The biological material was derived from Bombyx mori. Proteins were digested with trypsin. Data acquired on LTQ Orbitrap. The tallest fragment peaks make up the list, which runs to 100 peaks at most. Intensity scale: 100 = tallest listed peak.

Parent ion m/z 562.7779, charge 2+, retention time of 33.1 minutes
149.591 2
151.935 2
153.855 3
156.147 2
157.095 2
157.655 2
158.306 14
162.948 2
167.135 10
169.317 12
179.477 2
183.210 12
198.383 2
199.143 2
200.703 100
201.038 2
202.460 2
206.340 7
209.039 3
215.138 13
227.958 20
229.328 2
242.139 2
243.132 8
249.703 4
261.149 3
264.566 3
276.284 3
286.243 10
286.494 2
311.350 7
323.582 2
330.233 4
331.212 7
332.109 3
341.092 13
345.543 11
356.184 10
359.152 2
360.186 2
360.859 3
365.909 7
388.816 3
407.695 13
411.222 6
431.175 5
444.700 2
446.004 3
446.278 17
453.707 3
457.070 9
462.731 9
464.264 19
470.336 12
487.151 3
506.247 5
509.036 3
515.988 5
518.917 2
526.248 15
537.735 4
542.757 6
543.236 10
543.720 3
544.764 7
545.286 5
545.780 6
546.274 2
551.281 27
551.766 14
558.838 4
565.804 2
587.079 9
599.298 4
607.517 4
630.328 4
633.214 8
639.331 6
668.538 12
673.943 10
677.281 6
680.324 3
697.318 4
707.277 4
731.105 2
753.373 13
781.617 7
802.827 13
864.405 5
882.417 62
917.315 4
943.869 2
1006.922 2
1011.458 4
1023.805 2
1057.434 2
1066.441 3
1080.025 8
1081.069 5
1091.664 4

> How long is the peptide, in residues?
9 amino acid residues.

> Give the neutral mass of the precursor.
A neutral mass of 1123.541 Da follows from (m/z − 1.00728) × 2.

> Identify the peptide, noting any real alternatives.
LQ[Deamidated]ENLDYTK (very strong)

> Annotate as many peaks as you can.
215.138	a2+
243.132	b2+
411.222	y3+
526.248	y4+
599.298	b5+
639.331	y5+
753.373	y6+
864.405	y7-H2O+
882.417	y7+
1011.458	y8+

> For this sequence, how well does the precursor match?
Calculated m/z 562.7771 implies an error of +1.4 ppm.

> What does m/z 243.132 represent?
The annotation at m/z 243.132 is b2+, which stands for the first 2 residues (LQ), charge 1+.

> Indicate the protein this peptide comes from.
Lipocalin/cytosolic fatty-acid binding domain-containing protein (A0A8R2R486), residues 29 to 37.